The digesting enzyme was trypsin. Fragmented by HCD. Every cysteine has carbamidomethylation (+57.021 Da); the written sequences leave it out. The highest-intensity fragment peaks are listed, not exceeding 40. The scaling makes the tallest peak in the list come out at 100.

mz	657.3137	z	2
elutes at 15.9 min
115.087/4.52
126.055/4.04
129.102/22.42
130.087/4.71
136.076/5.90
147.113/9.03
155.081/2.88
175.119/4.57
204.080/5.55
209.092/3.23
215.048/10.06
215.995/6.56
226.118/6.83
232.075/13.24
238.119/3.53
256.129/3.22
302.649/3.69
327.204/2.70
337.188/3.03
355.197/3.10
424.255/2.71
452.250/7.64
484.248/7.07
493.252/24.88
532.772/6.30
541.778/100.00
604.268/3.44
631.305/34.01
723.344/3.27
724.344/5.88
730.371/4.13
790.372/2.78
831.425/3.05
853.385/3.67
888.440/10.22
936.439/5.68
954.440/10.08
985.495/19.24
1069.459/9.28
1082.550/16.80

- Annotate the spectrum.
  y1-18	129.102
y1-17	130.087
y1	147.113
int(PG)	155.081
a2	204.080
b2	232.075
int(PGT-18)	238.119
int(PGT)	256.129
int(PGTV)	355.197
int(PPGTV)	452.250
y10-18(2+)	484.248
y10(2+)	493.252
y11-18(2+)	532.772
y11(2+)	541.778
y6	631.305
y7	730.371
y8	831.425
y9	888.440
y10	985.495
y11	1082.550

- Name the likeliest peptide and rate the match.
  * ACPPGTVPSNGEK	almost certain, 99%

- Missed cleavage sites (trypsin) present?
  None present.

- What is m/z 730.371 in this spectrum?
  m/z 730.371 = y7; the last 7 residues (VPSNGEK), charge 1+.